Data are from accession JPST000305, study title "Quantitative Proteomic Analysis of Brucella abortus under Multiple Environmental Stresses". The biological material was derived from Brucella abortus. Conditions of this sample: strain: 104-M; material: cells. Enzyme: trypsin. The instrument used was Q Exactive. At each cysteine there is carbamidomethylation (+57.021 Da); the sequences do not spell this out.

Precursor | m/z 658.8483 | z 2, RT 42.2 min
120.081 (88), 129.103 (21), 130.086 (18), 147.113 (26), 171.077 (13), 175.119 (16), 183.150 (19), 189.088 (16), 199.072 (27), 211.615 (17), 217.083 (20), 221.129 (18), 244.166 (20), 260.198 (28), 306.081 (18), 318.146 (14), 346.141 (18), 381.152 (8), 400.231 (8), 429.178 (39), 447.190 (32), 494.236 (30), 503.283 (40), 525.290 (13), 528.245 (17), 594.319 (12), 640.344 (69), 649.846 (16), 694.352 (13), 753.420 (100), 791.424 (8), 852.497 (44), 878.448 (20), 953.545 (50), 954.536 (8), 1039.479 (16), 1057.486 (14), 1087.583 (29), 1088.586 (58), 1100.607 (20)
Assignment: ESFTVLHNELK
Confidence: secure, 99%
Mods: none | Theoretical neutral mass: 1315.6772 Da | Error: +3.7 ppm | Bonds covered: 7 of 10 | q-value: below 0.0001 | Protein: Threonine synthase (thrC, Q57EN7) | Taxon: Brucella abortus
Peak assignments:
m/z 120.081: F immonium
m/z 129.103: y1-H2O
m/z 130.086: y1-NH3
m/z 147.113: y1
m/z 189.088: a2
m/z 199.072: b2-H2O
m/z 217.083: b2
m/z 260.198: y2
m/z 346.141: b3-H2O
m/z 381.152: internal HNE
m/z 447.190: b4-H2O
m/z 494.236: internal LHNE
m/z 503.283: y4
m/z 640.344: y5
m/z 649.846: p-H2O++
m/z 852.497: y7
m/z 953.545: y8
m/z 1039.479: b9-H2O
m/z 1100.607: y9